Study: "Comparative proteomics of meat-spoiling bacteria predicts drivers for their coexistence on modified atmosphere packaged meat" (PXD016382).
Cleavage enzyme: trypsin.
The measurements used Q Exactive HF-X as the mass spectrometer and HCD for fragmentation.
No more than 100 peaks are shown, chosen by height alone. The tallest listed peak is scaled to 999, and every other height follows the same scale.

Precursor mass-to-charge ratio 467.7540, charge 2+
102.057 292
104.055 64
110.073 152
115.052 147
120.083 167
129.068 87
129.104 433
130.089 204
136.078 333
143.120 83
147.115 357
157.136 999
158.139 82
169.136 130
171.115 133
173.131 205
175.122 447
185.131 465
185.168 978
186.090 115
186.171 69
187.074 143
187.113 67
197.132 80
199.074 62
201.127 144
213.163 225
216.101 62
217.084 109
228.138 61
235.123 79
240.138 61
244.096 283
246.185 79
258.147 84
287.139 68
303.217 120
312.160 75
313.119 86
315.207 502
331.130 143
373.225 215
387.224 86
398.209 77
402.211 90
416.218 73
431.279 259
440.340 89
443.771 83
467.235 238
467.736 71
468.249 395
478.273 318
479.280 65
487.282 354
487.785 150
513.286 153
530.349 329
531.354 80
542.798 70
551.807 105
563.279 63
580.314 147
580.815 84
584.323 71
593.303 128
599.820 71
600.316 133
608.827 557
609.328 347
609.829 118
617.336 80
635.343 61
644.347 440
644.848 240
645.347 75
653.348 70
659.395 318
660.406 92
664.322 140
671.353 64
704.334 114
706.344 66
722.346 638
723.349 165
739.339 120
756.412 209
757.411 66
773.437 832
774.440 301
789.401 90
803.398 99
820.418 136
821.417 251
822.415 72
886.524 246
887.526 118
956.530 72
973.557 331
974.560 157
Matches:
- LVEDYPAK, probability 0.99
Mods: none; Elemental formula: C43H67N9O14; Error: +13.6 ppm; Bonds covered: 6 of 7; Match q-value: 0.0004; Precursor neutral mass: 933.493 Da
Annotated peaks:
102.057 → immonium E
129.104 → y1-18
130.089 → y1-17
136.078 → immonium Y
147.115 → y1
185.168 → a2
186.171 → a2 13C
201.127 → y2-17
213.163 → b2
315.207 → y3
478.273 → y4
479.280 → y4 13C
593.303 → y5
704.334 → y6-18
722.346 → y6
723.349 → y6 13C
803.398 → y7-18
821.417 → y7
822.415 → y7 13C
Likely interfering peptide: LAGGESLNEVQKR [z=3] - y1 175.122, b2 185.131, y2 303.217, y3 431.279, y4 530.349, y5 659.395, y6 773.437, y7 886.524, y8 973.557